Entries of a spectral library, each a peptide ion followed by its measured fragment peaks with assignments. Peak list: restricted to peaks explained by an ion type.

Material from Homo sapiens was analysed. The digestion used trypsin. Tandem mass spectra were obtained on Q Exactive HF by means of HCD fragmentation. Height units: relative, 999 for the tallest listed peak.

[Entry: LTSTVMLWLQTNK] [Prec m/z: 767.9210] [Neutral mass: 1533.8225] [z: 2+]
MZ,Relative,ion
101.071,120,Imm-Q
104.053,528,Imm-M
129.103,468,y1-H2O
130.086,119,y1-NH3
147.113,273,y1
159.092,219,Imm-W
171.076,163,int TS-H2O
173.129,139,int TV-CO
187.144,563,a2
189.088,109,int TS
197.129,348,b2-H2O
201.123,145,int TV
215.139,538,b2
216.098,112,int TN
231.117,64,int VM
242.151,87,int LQ
244.130,73,y2-NH3
261.155,148,y2
270.145,288,int STV-H2O
272.175,97,int LW-CO
284.160,190,b3-H2O
288.154,124,int STV
300.168,88,int LW
343.200,75,int LQT
345.179,214,y3-NH3
362.204,343,y3
385.209,308,b4-H2O
389.203,73,int TSTV
428.231,81,int WLQ
431.208,140,int MLW
472.250,176,y4-H2O
473.238,284,y4-NH3
484.279,110,b5-H2O
490.262,291,y4
544.295,75,int MLWL
586.322,78,y5-NH3
603.348,539,y5
633.327,73,b6
772.397,68,y6-NH3
789.427,778,y6
902.515,663,y7
1033.551,999,y8
1233.660,135,y10
1320.693,363,y11
Confidence: firm

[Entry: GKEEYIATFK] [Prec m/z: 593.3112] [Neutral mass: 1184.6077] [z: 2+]
MZ,Relative,ion
102.056,172,Imm-E
120.081,255,Imm-F
129.103,999,y1-H2O
130.086,128,y1-NH3
136.076,294,Imm-Y
147.113,195,y1
169.097,239,b2-NH3
186.124,228,b2
294.182,141,y2
297.155,56,b3-H2O
315.165,64,b3
395.228,75,y3
500.748,95,y8^2
579.351,66,y5
584.803,40,precursor-NH3^2
742.408,100,y6
871.456,126,y7
892.444,37,b8
982.498,51,y8-H2O
1000.497,246,y8
Confidence: firm

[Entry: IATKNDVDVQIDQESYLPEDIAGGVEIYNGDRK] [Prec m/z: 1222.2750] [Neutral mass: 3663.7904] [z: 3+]
MZ,Relative,ion
129.102,279,y1-H2O
136.076,105,Imm-Y
185.129,100,b2
303.213,248,y2
604.309,117,y11^2
742.414,159,b7
752.369,185,y6
819.899,96,b15-H2O^2
857.442,159,b8
858.419,125,y16-NH3^2
865.446,125,y7
866.933,730,y16^2
901.440,100,b16-H2O^2
923.468,162,y17^2
956.503,160,b9
994.491,223,y8
1084.550,129,b10
1093.573,93,y9
1197.653,172,b11
1207.597,424,y11
1278.653,325,y12
1312.661,145,b12
1391.720,190,y13
1506.725,106,y14
1507.741,130,y14 iso1
1624.314,129,b30^2
1624.803,356,b30^2 iso1
1626.282,168,y29^2
1732.854,999,y16
1845.946,115,y17
1932.950,154,b17
Confidence: firm